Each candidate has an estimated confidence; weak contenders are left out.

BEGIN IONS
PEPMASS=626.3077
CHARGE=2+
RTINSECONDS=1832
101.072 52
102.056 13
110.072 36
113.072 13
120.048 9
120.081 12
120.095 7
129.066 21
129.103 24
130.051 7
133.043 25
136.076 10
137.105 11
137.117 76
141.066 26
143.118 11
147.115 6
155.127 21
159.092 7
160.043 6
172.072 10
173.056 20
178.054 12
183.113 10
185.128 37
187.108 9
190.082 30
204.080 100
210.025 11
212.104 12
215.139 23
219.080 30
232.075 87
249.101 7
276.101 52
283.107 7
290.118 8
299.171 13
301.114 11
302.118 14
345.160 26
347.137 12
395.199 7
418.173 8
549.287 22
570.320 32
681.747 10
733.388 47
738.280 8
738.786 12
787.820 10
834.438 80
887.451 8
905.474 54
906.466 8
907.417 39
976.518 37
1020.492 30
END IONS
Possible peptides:
* GAM(ox)AATYSALNR(+10) | firm
Modifications: oxidation on M3 and a heavy SILAC label on R12 | Formula: C45[13C]6H84N12[15N]4O18S | Monoisotopic mass: 1250.5953 Da | Error: +4.4 ppm | Share of listed intensity explained: 36% | Source protein: Ribosomal protein S6 kinase alpha-3 (RPS6KA3, P51812) | Protein positions: 701-712 | Precursor neutral mass: 1250.601 Da | Order taken from the database: G1-A2, S8-L10
Fragment assignments:
mz,ion
185.128,y(1)
299.171,y(2)
570.320,y(5)
733.388,y(6)
834.438,y(7)
905.474,y(8)
976.518,y(9)
129.066,b(2)
276.101,b(3)
347.137,b(4)
418.173,b(5)
887.451,y(8)-H2O
212.104,b(3)-CH4SO
101.072,a(2)
290.118,int(AM(ox)A)
136.076,immonium Y

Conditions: Conditions of this sample: organism: Homo sapiens; hepatitis C virus; strain: Huh7.5; material: cell lysate streptavidin pull-down; extract: biotinylated proteins, streptavidin enrichment, in-gel trypsin digest. The digest was prepared with trypsin. Precursors were fragmented using HCD; instrument: Q Exactive.